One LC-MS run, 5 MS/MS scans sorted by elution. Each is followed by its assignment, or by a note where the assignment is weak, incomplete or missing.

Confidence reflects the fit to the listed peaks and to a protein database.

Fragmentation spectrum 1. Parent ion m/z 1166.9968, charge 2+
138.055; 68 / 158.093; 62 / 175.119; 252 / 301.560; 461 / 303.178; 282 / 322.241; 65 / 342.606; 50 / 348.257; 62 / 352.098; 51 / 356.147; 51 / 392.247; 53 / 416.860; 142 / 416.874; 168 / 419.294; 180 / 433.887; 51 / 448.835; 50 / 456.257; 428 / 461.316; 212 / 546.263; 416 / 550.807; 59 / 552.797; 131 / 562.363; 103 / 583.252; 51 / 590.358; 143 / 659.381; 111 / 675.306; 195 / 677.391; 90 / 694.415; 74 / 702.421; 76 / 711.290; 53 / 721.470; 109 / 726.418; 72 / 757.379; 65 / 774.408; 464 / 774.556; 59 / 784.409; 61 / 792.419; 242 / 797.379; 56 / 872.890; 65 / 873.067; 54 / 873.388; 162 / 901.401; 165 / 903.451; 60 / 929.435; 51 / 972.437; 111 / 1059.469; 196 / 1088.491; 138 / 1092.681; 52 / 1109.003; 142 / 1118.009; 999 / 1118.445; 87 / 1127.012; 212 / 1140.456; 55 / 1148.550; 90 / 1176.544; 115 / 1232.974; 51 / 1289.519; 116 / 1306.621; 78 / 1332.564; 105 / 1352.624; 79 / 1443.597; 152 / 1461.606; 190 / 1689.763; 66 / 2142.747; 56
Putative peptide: [TMTpro]-RES[Phospho]DESGESAPEEGGEGAR - probable
Explained peaks:
138.055; 68 (unknown) / 158.093; 62 (y1-NH3) / 175.119; 252 (y1) / 301.560; 461 (unknown) / 303.178; 282 (y3) / 322.241; 65 (unknown) / 342.606; 50 (unknown) / 348.257; 62 (unknown) / 352.098; 51 (unknown) / 356.147; 51 (internal PEE) / 392.247; 53 (unknown) / 416.860; 142 (unknown) / 416.874; 168 (unknown) / 419.294; 180 (unknown) / 433.887; 51 (unknown) / 448.835; 50 (unknown) / 456.257; 428 (unknown) / 461.316; 212 (b1) / 546.263; 416 (y6) / 550.807; 59 (unknown) / 552.797; 131 (unknown) / 562.363; 103 (a2) / 583.252; 51 (unknown) / 590.358; 143 (b2) / 659.381; 111 (b3-H3PO4) / 675.306; 195 (y7) / 677.391; 90 (unknown) / 694.415; 74 (unknown) / 702.421; 76 (unknown) / 711.290; 53 (unknown) / 721.470; 109 (unknown) / 726.418; 72 (unknown) / 757.379; 65 (unknown) / 774.408; 464 (b4-H3PO4) / 774.556; 59 (unknown) / 784.409; 61 (unknown) / 792.419; 242 (unknown) / 797.379; 56 (unknown) / 872.890; 65 (unknown) / 873.067; 54 (unknown) / 873.388; 162 (unknown) / 901.401; 165 (y9) / 903.451; 60 (b5-H3PO4) / 929.435; 51 (unknown) / 972.437; 111 (y10) / 1059.469; 196 (y11) / 1088.491; 138 (unknown) / 1092.681; 52 (unknown) / 1109.003; 142 (unknown) / 1118.009; 999 (prec-H3PO4++) / 1118.445; 87 (unknown) / 1127.012; 212 (unknown) / 1140.456; 55 (unknown) / 1148.550; 90 (unknown) / 1176.544; 115 (b8-H3PO4) / 1232.974; 51 (unknown) / 1289.519; 116 (unknown) / 1306.621; 78 (unknown) / 1332.564; 105 (y14) / 1352.624; 79 (unknown) / 1443.597; 152 (y15-H2O) / 1461.606; 190 (y15) / 1689.763; 66 (b13-H3PO4) / 2142.747; 56 (unknown)

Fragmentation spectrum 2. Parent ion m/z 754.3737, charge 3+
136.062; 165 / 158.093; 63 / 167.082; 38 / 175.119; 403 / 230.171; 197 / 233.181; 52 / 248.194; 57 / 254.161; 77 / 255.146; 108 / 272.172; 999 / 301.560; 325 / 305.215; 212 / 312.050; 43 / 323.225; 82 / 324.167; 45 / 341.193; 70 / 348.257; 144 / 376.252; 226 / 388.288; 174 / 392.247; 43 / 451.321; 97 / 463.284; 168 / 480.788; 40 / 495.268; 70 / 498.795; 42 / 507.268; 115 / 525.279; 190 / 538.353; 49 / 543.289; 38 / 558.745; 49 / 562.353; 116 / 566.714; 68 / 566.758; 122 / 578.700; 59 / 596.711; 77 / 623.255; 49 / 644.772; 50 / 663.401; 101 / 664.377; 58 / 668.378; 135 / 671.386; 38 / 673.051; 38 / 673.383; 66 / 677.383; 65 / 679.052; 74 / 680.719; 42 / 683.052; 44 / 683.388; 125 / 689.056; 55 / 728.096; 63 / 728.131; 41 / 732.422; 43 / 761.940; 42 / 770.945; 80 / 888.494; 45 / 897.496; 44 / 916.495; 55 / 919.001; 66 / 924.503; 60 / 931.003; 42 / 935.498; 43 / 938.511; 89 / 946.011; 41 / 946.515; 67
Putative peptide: [TMTpro]-ASVTSTSTS[Phospho]K[TMTpro]PSS[Phospho]PR - possible; alternatively [TMTpro]-ASVTSTST[Phospho]SK[TMTpro]PSS[Phospho]PR - unlikely; alternatively [TMTpro]-ASVTS[Phospho]TSTSK[TMTpro]PSS[Phospho]PR - unlikely; alternatively [TMTpro]-ASVTSTS[Phospho]TSK[TMTpro]PSS[Phospho]PR - unlikely
The fragments leave the site open.
Explained peaks (first sequence):
136.062; 165 (unknown) / 158.093; 63 (y1-NH3) / 167.082; 38 (unknown) / 175.119; 403 (y1) / 230.171; 197 (unknown) / 233.181; 52 (unknown) / 248.194; 57 (unknown) / 254.161; 77 (y2-H2O) / 255.146; 108 (y2-NH3) / 272.172; 999 (y2) / 301.560; 325 (unknown) / 305.215; 212 (whole tag) / 312.050; 43 (unknown) / 323.225; 82 (unknown) / 324.167; 45 (unknown) / 341.193; 70 (y3-H3PO4) / 348.257; 144 (a1) / 376.252; 226 (b1) / 388.288; 174 (unknown) / 392.247; 43 (unknown) / 451.321; 97 (unknown) / 463.284; 168 (b2) / 480.788; 40 (unknown) / 495.268; 70 (unknown) / 498.795; 42 (unknown) / 507.268; 115 (unknown) / 525.279; 190 (y5-H3PO4) / 538.353; 49 (unknown) / 543.289; 38 (unknown) / 558.745; 49 (unknown) / 562.353; 116 (b3) / 566.714; 68 (unknown) / 566.758; 122 (unknown) / 578.700; 59 (unknown) / 596.711; 77 (unknown) / 623.255; 49 (y5) / 644.772; 50 (unknown) / 663.401; 101 (b4) / 664.377; 58 (unknown) / 668.378; 135 (unknown) / 671.386; 38 (unknown) / 673.051; 38 (unknown) / 673.383; 66 (unknown) / 677.383; 65 (unknown) / 679.052; 74 (unknown) / 680.719; 42 (unknown) / 683.052; 44 (unknown) / 683.388; 125 (unknown) / 689.056; 55 (unknown) / 728.096; 63 (unknown) / 728.131; 41 (unknown) / 732.422; 43 (b5-H2O) / 761.940; 42 (unknown) / 770.945; 80 (b10-H3PO4++) / 888.494; 45 (unknown) / 897.496; 44 (unknown) / 916.495; 55 (unknown) / 919.001; 66 (unknown) / 924.503; 60 (unknown) / 931.003; 42 (unknown) / 935.498; 43 (unknown) / 938.511; 89 (b7) / 946.011; 41 (unknown) / 946.515; 67 (unknown)

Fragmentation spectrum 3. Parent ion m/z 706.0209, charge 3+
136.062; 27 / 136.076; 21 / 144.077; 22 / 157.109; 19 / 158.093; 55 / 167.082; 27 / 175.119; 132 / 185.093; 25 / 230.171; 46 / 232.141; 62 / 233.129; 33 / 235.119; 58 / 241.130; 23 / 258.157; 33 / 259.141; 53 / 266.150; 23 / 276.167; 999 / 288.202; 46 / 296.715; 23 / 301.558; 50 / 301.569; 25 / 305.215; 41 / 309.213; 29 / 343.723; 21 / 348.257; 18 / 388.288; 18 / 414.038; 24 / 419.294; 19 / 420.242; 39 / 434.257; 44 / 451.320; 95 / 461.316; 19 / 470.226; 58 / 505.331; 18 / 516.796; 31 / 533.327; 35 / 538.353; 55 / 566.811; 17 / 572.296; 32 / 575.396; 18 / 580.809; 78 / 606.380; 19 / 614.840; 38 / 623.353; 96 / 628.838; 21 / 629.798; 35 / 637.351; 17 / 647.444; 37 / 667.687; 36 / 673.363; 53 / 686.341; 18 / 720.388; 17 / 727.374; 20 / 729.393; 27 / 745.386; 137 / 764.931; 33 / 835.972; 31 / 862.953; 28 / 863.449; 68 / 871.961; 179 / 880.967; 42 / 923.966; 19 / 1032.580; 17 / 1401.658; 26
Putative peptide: [TMTpro]-RRS[Phospho]ESSGNLPSVADTR - likely; alternatively [TMTpro]-RRSESS[Phospho]GNLPSVADTR - unlikely; alternatively [TMTpro]-RRSES[Phospho]SGNLPSVADTR - unlikely
The fragments leave the site open.
Explained peaks (first sequence):
136.062; 27 (unknown) / 136.076; 21 (unknown) / 144.077; 22 (unknown) / 157.109; 19 (y1-H2O) / 158.093; 55 (y1-NH3) / 167.082; 27 (internal PS-H2O) / 175.119; 132 (y1) / 185.093; 25 (internal PS) / 230.171; 46 (unknown) / 232.141; 62 (unknown) / 233.129; 33 (unknown) / 235.119; 58 (unknown) / 241.130; 23 (unknown) / 258.157; 33 (y2-H2O) / 259.141; 53 (y2-NH3) / 266.150; 23 (unknown) / 276.167; 999 (y2) / 288.202; 46 (unknown) / 296.715; 23 (unknown) / 301.558; 50 (unknown) / 301.569; 25 (unknown) / 305.215; 41 (whole tag) / 309.213; 29 (b2++) / 343.723; 21 (b3-H3PO4++) / 348.257; 18 (unknown) / 388.288; 18 (unknown) / 414.038; 24 (unknown) / 419.294; 19 (unknown) / 420.242; 39 (unknown) / 434.257; 44 (unknown) / 451.320; 95 (unknown) / 461.316; 19 (b1) / 470.226; 58 (internal PSVAD) / 505.331; 18 (unknown) / 516.796; 31 (unknown) / 533.327; 35 (unknown) / 538.353; 55 (unknown) / 566.811; 17 (unknown) / 572.296; 32 (unknown) / 575.396; 18 (unknown) / 580.809; 78 (b8-H3PO4++) / 606.380; 19 (unknown) / 614.840; 38 (unknown) / 623.353; 96 (unknown) / 628.838; 21 (unknown) / 629.798; 35 (b8++) / 637.351; 17 (b9-H3PO4++) / 647.444; 37 (unknown) / 667.687; 36 (unknown) / 673.363; 53 (prec-H3PO4+++) / 686.341; 18 (b9++) / 720.388; 17 (unknown) / 727.374; 20 (y7-H2O) / 729.393; 27 (b11-H3PO4++) / 745.386; 137 (y7) / 764.931; 33 (unknown) / 835.972; 31 (unknown) / 862.953; 28 (unknown) / 863.449; 68 (unknown) / 871.961; 179 (b14-H3PO4++) / 880.967; 42 (unknown) / 923.966; 19 (unknown) / 1032.580; 17 (unknown) / 1401.658; 26 (y14-H3PO4)

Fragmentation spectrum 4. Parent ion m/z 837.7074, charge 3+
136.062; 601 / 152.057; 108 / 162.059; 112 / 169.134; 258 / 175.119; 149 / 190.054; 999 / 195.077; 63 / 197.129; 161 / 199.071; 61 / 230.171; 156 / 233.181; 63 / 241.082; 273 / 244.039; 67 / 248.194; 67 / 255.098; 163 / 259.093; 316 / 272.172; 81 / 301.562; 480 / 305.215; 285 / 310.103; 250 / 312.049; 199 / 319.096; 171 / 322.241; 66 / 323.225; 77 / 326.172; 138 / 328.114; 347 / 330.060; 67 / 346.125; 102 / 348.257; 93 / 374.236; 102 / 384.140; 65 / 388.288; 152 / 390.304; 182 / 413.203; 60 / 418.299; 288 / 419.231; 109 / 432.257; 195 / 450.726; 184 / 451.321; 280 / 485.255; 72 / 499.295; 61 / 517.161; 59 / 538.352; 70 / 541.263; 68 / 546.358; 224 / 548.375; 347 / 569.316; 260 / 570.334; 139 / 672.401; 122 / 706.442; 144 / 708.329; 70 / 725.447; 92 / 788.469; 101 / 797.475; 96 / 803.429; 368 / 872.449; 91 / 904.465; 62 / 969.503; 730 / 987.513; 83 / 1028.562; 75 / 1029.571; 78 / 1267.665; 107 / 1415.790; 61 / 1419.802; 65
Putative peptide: [Acetyl]-M[Oxidation]EESAPVESQGQLPS[Phospho]PHHGSLR - probable
Explained peaks:
136.062; 601 (unknown) / 152.057; 108 (unknown) / 162.059; 112 (a1) / 169.134; 258 (unknown) / 175.119; 149 (y1) / 190.054; 999 (b1) / 195.077; 63 (unknown) / 197.129; 161 (unknown) / 199.071; 61 (unknown) / 230.171; 156 (unknown) / 233.181; 63 (unknown) / 241.082; 273 (unknown) / 244.039; 67 (unknown) / 248.194; 67 (unknown) / 255.098; 163 (b2-CH4SO) / 259.093; 316 (unknown) / 272.172; 81 (unknown) / 301.562; 480 (unknown) / 305.215; 285 (unknown) / 310.103; 250 (unknown) / 312.049; 199 (unknown) / 319.096; 171 (b2) / 322.241; 66 (unknown) / 323.225; 77 (unknown) / 326.172; 138 (internal PVE) / 328.114; 347 (internal EES-H2O) / 330.060; 67 (unknown) / 346.125; 102 (internal EES) / 348.257; 93 (unknown) / 374.236; 102 (unknown) / 384.140; 65 (b3-CH4SO) / 388.288; 152 (unknown) / 390.304; 182 (unknown) / 413.203; 60 (internal PVES) / 418.299; 288 (unknown) / 419.231; 109 (unknown) / 432.257; 195 (y4) / 450.726; 184 (unknown) / 451.321; 280 (unknown) / 485.255; 72 (y9-H3PO4++) / 499.295; 61 (unknown) / 517.161; 59 (b4-H2O) / 538.352; 70 (unknown) / 541.263; 68 (internal PVESQ) / 546.358; 224 (unknown) / 548.375; 347 (unknown) / 569.316; 260 (y5) / 570.334; 139 (unknown) / 672.401; 122 (unknown) / 706.442; 144 (unknown) / 708.329; 70 (unknown) / 725.447; 92 (unknown) / 788.469; 101 (unknown) / 797.475; 96 (unknown) / 803.429; 368 (y7) / 872.449; 91 (y8-H3PO4) / 904.465; 62 (y17-H3PO4++) / 969.503; 730 (y9-H3PO4) / 987.513; 83 (unknown) / 1028.562; 75 (unknown) / 1029.571; 78 (unknown) / 1267.665; 107 (y12-H3PO4) / 1415.790; 61 (unknown) / 1419.802; 65 (unknown)

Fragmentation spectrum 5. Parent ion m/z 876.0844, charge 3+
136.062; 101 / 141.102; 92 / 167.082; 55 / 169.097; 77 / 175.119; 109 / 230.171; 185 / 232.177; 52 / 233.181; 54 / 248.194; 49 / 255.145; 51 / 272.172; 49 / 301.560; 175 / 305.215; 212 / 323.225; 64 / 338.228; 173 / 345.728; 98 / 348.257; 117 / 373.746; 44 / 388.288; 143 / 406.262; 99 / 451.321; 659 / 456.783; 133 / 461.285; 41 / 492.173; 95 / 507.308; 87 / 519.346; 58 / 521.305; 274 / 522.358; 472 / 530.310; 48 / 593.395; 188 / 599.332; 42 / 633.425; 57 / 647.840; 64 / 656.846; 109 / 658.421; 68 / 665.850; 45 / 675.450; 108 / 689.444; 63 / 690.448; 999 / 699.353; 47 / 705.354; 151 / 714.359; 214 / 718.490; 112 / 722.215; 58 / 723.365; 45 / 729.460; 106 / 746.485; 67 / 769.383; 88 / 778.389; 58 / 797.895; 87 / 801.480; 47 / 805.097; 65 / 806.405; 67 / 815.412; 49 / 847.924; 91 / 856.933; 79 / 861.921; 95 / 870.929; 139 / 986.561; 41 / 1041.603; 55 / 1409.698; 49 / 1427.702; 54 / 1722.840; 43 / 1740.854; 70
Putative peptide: [TMTpro]-TLRAPS[Phospho]ESS[Phospho]DDQGQPAAK[TMTpro] - possible; alternatively [TMTpro]-TLRAPS[Phospho]ES[Phospho]SDDQGQPAAK[TMTpro] - possible
The fragments leave the site open.
Explained peaks (first sequence):
136.062; 101 (unknown) / 141.102; 92 (internal AP-CO) / 167.082; 55 (unknown) / 169.097; 77 (internal AP) / 175.119; 109 (unknown) / 230.171; 185 (unknown) / 232.177; 52 (unknown) / 233.181; 54 (unknown) / 248.194; 49 (unknown) / 255.145; 51 (unknown) / 272.172; 49 (unknown) / 301.560; 175 (unknown) / 305.215; 212 (whole tag) / 323.225; 64 (unknown) / 338.228; 173 (b3++) / 345.728; 98 (y4++) / 348.257; 117 (unknown) / 373.746; 44 (b4++) / 388.288; 143 (unknown) / 406.262; 99 (b1) / 451.321; 659 (y1) / 456.783; 133 (b6-H3PO4++) / 461.285; 41 (unknown) / 492.173; 95 (unknown) / 507.308; 87 (unknown) / 519.346; 58 (b2) / 521.305; 274 (b7-H3PO4++) / 522.358; 472 (y2) / 530.310; 48 (unknown) / 593.395; 188 (y3) / 599.332; 42 (unknown) / 633.425; 57 (unknown) / 647.840; 64 (unknown) / 656.846; 109 (unknown) / 658.421; 68 (b3-NH3) / 665.850; 45 (unknown) / 675.450; 108 (b3) / 689.444; 63 (unknown) / 690.448; 999 (y4) / 699.353; 47 (unknown) / 705.354; 151 (unknown) / 714.359; 214 (unknown) / 718.490; 112 (a4) / 722.215; 58 (unknown) / 723.365; 45 (unknown) / 729.460; 106 (b4-NH3) / 746.485; 67 (b4) / 769.383; 88 (unknown) / 778.389; 58 (unknown) / 797.895; 87 (unknown) / 801.480; 47 (y5-NH3) / 805.097; 65 (unknown) / 806.405; 67 (unknown) / 815.412; 49 (unknown) / 847.924; 91 (unknown) / 856.933; 79 (unknown) / 861.921; 95 (unknown) / 870.929; 139 (unknown) / 986.561; 41 (y7-NH3) / 1041.603; 55 (b7-H3PO4) / 1409.698; 49 (unknown) / 1427.702; 54 (unknown) / 1722.840; 43 (unknown) / 1740.854; 70 (unknown)

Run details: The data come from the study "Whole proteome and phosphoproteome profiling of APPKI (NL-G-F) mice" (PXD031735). The sample was sourced from Mus musculus. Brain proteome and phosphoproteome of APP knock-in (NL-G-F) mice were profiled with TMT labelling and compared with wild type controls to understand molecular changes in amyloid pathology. The sample: material: brain. Proteolysis was carried out with trypsin. Instrument: Q Exactive HF (fragmentation by HCD).